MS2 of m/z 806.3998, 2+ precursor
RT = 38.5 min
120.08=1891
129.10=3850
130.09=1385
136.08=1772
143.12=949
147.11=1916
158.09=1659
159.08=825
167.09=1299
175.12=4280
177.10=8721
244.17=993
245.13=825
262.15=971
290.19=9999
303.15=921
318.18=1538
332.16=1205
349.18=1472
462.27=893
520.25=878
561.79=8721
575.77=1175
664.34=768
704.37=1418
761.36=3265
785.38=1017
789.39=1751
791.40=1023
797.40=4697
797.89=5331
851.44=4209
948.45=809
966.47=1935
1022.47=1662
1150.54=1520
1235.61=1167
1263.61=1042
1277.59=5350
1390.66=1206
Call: [+57.0215]-FLGDRDFNQLSSR [75%]
Labelled peaks:
- F immonium, 120.08
- y1-NH3, 158.09
- y1, 175.12
- a1, 177.10
- y2-NH3, 245.13
- y2, 262.15
- a2, 290.19
- b2, 318.18
- y3-NH3, 332.16
- y3, 349.18
- y4, 462.27
- y9^2+, 561.79
- b9^2+, 575.77
- y6, 704.37
- b6, 761.36
- precursor-H2O^2+, 797.40
- precursor-NH3^2+, 797.89
- y7, 851.44
- y8-H2O, 948.45
- y8, 966.47
- b8, 1022.47
- b9, 1150.54
- b10, 1263.61
- y11-NH3, 1277.59
- y12-NH3, 1390.66

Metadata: The digest was prepared with trypsin. Fragmentation by HCD; spectra measured on Q Exactive HF.